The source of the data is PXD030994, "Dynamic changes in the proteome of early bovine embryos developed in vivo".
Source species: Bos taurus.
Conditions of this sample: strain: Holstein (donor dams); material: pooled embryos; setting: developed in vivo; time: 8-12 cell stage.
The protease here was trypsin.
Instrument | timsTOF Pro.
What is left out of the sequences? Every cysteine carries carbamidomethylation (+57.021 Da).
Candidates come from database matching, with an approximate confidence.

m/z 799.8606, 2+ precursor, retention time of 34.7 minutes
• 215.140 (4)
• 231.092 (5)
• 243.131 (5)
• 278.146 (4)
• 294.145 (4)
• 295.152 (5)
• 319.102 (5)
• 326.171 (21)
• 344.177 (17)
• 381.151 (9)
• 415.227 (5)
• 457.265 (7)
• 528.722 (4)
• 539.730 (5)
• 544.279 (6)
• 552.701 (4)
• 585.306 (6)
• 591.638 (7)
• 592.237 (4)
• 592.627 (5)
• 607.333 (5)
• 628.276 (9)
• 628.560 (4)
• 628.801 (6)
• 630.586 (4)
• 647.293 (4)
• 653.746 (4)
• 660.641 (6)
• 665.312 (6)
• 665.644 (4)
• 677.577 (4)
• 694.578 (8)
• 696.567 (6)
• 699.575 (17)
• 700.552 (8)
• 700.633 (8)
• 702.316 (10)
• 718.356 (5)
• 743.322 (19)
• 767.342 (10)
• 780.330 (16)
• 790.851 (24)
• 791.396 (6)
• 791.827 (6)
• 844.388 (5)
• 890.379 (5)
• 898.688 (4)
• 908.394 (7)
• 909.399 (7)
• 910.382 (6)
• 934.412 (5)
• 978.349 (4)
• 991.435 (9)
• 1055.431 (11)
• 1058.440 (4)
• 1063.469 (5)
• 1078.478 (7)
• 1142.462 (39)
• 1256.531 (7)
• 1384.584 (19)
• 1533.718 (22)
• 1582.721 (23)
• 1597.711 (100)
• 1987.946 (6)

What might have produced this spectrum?
LTELSM[Oxidation]QDEELM[Oxidation]K - firm, 99%

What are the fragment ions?
215.140 [b2]; 294.145 [y2]; 326.171 [b3-18]; 344.177 [b3]; 457.265 [b4]; 628.276 [y10^2]; 647.293 [y5-18]; 665.312 [y5]; 743.322 [y12^2]; 780.330 [y6]; 790.851 [parent-18^2]; 890.379 [y7-18]; 908.394 [y7]; 909.399 [y7 M+1]; 934.412 [b8]; 991.435 [y8-64]; 1055.431 [y8]; 1142.462 [y9]; 1384.584 [y11]

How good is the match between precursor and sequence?
A theoretical m/z of 799.8680 puts the error at -9.3 ppm.

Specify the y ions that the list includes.
y2, y5, y6, y7, y8, y9, y10, y11 and y12.

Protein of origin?
Mitochondrial import inner membrane translocase subunit Tim10 (TIMM10, Q2NKR1), residues 69 to 81.